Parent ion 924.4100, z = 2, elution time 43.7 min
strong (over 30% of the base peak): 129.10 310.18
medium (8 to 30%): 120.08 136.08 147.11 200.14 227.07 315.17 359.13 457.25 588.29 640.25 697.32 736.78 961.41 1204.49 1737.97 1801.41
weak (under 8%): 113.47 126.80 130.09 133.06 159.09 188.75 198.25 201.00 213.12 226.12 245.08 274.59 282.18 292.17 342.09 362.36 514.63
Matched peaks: 147.11 y1 | 310.18 y2 | 457.25 y3 | 588.29 y4 | 961.41 y7 | 200.14 b2 | 315.17 b3 | 129.10 y1-H2O | 130.09 y1-NH3 | 292.17 y2-H2O | 120.08 imm. F | 136.08 imm. Y
Matches:
* AKDQN[+0.9840]ESLDEEMFYK: 65%
* AKDQ[+0.9840]NESLDEEMFYK: 35%
Protein: Fermitin family homolog 2 (FERMT2, Q96AC1) | Position in protein: 660-674 | Organism: Homo sapiens | Observed mass: 1846.805 Da

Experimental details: Sample source (organism): Homo sapiens. Proteins were cut into peptides with trypsin. For these spectra the fragmentation method was HCD.